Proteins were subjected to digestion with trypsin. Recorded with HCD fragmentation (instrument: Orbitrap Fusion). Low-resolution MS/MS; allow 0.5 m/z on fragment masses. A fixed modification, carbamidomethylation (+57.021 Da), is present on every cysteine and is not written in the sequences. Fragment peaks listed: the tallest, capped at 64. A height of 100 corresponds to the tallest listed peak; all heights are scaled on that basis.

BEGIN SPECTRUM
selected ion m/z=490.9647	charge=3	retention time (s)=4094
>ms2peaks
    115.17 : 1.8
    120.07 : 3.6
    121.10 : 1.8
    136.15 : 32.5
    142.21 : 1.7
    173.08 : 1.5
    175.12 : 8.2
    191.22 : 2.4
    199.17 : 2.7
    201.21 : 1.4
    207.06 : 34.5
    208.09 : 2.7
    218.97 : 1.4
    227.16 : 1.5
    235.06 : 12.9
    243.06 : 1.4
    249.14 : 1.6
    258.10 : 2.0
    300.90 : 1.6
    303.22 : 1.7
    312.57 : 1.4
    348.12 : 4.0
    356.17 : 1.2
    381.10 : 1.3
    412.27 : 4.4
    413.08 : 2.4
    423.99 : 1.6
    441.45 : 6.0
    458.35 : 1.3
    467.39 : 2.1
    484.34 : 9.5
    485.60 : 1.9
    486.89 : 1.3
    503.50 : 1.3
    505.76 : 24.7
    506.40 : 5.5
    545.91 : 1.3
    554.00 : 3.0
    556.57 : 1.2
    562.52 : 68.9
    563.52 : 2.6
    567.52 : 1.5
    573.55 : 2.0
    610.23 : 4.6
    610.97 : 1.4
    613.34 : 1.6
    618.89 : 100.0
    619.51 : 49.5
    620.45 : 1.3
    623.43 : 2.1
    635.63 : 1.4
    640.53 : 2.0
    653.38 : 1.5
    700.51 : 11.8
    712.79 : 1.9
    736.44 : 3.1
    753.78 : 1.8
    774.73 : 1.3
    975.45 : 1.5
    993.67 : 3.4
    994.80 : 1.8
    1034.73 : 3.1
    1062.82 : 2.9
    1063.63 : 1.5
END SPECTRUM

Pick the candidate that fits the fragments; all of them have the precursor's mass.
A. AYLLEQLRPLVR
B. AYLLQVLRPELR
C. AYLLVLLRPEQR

A - AYLLEQLRPLVR.

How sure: 99%
Assignments: 136.15 immonium Y; 175.12 y1; 207.06 a2; 235.06 b2; 348.12 b3; 441.45 y7²⁺; 484.34 y4; 505.76 y8²⁺; 562.52 y9²⁺; 618.89 y10²⁺; 623.43 y5-NH3; 700.51 y11²⁺; 736.44 y6-NH3